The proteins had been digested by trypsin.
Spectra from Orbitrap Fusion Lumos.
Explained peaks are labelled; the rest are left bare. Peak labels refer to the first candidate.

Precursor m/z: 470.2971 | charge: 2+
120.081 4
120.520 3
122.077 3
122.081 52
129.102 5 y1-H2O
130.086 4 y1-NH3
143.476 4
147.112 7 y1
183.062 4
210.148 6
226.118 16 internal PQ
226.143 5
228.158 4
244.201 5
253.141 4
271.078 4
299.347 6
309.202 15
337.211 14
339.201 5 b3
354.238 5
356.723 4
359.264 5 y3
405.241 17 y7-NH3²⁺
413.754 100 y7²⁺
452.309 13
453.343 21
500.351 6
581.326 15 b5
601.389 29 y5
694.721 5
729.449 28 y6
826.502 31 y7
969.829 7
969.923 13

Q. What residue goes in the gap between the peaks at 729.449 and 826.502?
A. Gap of 97.053 observed, consistent with residue mass 97.053 for proline (P).

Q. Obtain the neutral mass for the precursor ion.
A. 938.580 Da = 2 × (m/z − 1.00728).

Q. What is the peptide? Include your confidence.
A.
* LPQLEIVK (prob. 0.99)

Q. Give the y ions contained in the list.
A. y1, y3, y5, y6 and y7.

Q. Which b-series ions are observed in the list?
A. b3 and b5.

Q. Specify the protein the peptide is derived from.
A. ATP synthase subunit D (SS50377_16994, V6LFK1), residues 103 to 110.